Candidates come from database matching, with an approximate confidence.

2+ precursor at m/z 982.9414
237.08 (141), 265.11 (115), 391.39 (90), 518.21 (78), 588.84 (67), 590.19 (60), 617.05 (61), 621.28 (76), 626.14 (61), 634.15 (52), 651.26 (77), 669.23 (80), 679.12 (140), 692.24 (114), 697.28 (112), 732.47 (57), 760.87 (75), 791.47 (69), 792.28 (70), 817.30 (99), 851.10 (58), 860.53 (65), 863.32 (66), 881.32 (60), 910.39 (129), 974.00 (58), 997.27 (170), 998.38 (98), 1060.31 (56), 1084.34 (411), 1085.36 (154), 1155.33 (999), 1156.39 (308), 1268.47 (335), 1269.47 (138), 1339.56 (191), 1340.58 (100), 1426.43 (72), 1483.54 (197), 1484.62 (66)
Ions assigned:
m/z 237.08: a2
m/z 265.11: b2
m/z 391.39: y3
m/z 621.28: y5
m/z 626.14: b6
m/z 669.23: a7
m/z 679.12: b7-H2O
m/z 692.24: y6
m/z 697.28: b7
m/z 792.28: b8-H2O
m/z 851.10: y17²⁺
m/z 863.32: b9-H2O
m/z 881.32: b9
m/z 910.39: y8
m/z 974.00: prec-H2O²⁺
m/z 997.27: y9
m/z 998.38: y9 iso1
m/z 1084.34: y10
m/z 1085.36: y10 iso1
m/z 1155.33: y11
m/z 1156.39: y11 iso1
m/z 1268.47: y12
m/z 1269.47: y12 iso1
m/z 1339.56: y13
m/z 1340.58: y13 iso1
m/z 1426.43: y14
m/z 1483.54: y15
m/z 1484.62: y15 iso1
Proposed peptides:
  TYGC[Carbamidomethyl]GSAIASSSMATEMIK, 0.99
PTMs: carbamidomethylation on C4; Monoisotopic mass: 1963.8689 Da; Mass error: -0.4 ppm; Share of listed intensity explained: 85%; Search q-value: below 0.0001; Taxon: Filifactor alocis; Precursor neutral mass: 1963.868 Da; Order taken from the database: T1-Y2, G3-C4, S12-M13, T15-E16, M17-K19

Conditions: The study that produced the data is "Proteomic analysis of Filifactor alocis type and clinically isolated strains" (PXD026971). Taxonomy: Filifactor alocis. Recorded for this sample: material: cells; medium: fastidious anaerobe agar; time: 3 days; extract: tryptic digest (PreOmics iST). Protease: trypsin. Precursors were fragmented using HCD; instrument: Orbitrap Fusion. Fragments were measured at unit resolution, so match them within 0.5 m/z.